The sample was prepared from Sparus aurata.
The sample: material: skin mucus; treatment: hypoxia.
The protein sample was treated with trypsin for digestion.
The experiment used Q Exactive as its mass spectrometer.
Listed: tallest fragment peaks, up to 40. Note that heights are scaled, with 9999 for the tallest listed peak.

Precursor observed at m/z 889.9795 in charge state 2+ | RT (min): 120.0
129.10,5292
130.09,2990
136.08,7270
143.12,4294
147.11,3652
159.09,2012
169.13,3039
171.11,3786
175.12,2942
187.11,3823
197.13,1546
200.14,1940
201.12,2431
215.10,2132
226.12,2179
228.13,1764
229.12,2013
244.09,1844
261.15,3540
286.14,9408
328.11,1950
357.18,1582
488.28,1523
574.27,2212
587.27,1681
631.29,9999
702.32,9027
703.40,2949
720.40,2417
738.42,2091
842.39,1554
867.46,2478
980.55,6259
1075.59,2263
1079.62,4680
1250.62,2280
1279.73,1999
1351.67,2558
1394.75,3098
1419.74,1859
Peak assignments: 147.11 -> y1+ +K, 703.40 -> y7+, 1075.59 -> y11+, 187.11 -> b2+ +VS, 129.10 -> y1-H2O+, 130.09 -> y1-NH3+, 357.18 -> b4-H2O+
Candidate peptides: {"VSTSTDLSTAISAGDLLK": "60%"}